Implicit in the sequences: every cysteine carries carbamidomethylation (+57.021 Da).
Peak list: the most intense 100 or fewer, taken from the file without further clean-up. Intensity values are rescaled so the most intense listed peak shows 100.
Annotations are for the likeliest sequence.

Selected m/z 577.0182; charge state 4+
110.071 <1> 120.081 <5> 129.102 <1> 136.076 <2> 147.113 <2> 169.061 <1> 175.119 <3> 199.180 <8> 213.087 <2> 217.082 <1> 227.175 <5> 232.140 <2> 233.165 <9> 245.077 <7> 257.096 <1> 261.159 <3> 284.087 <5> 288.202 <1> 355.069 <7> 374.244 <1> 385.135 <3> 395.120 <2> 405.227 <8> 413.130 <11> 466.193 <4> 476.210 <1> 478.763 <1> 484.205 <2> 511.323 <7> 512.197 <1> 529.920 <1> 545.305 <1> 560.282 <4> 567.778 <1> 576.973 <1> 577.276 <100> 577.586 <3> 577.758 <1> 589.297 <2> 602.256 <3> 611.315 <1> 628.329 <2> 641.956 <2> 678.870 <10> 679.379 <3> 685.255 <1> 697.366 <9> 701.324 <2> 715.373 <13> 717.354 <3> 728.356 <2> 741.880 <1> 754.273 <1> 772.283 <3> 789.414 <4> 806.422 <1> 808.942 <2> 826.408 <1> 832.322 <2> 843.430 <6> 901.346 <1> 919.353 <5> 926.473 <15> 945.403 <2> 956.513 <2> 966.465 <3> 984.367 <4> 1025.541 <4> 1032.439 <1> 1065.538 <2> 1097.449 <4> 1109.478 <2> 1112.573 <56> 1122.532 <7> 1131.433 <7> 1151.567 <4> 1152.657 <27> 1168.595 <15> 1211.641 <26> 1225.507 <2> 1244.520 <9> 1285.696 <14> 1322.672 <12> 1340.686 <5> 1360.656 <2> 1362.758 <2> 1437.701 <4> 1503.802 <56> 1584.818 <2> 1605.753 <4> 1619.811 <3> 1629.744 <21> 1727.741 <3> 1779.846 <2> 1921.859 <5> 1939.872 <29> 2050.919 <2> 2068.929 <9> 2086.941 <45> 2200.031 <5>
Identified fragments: no assignments
Peptide call: unassigned
Measured neutral mass: 2304.044 Da

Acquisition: Biological source: Homo sapiens. Sample details: strain: Jurkat T cells with Raji B cells; material: cell lysate; extract: Strep-Tactin affinity purification of PD-1 complexes. Protease used: trypsin. Instrument of acquisition: Orbitrap Fusion Lumos. Multiply charged fragments may be listed at their singly charged m/z, since the data were charge-deconvoluted.